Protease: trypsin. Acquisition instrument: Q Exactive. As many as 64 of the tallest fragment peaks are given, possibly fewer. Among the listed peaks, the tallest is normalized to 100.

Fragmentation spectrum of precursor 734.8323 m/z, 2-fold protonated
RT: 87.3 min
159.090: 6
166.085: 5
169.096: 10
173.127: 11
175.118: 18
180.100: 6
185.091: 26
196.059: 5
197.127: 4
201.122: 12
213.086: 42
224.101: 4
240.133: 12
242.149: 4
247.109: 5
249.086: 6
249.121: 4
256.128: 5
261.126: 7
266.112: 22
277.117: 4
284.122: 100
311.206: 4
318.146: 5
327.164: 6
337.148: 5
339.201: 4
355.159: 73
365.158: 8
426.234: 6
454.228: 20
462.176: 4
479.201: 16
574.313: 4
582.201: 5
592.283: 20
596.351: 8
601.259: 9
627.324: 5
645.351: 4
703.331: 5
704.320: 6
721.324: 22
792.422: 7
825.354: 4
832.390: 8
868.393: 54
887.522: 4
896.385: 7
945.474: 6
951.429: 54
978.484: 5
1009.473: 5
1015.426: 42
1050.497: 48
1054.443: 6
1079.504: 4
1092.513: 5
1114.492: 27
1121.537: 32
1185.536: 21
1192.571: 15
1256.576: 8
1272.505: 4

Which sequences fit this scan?
DPAAVM[Oxidation]FEINSCR
P(correct): 0.99

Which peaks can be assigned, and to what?
169.096	int PA
175.118	y1
185.091	a2
213.086	b2
240.133	int PAA
242.149	int AAV
247.109	int VM[Oxidation]
249.121	int FE-CO
256.128	a3
266.112	b3-H2O
277.117	int FE
284.122	b3
318.146	int AVM[Oxidation]
327.164	a4
337.148	b4-H2O
339.201	int PAAV
355.159	b4
365.158	y3
426.234	a5
454.228	b5
462.176	y4-NH3
479.201	y4
592.283	y5
601.259	b6
721.324	y6
868.393	y7
951.429	y8-CH4SO
1015.426	y8
1050.497	y9-CH4SO
1114.492	y9
1121.537	y10-CH4SO
1185.536	y10
1192.571	y11-CH4SO
1256.576	y11

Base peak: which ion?
m/z 284.122 is due to b3, that is, the first 3 residues (DPA), charge 1+.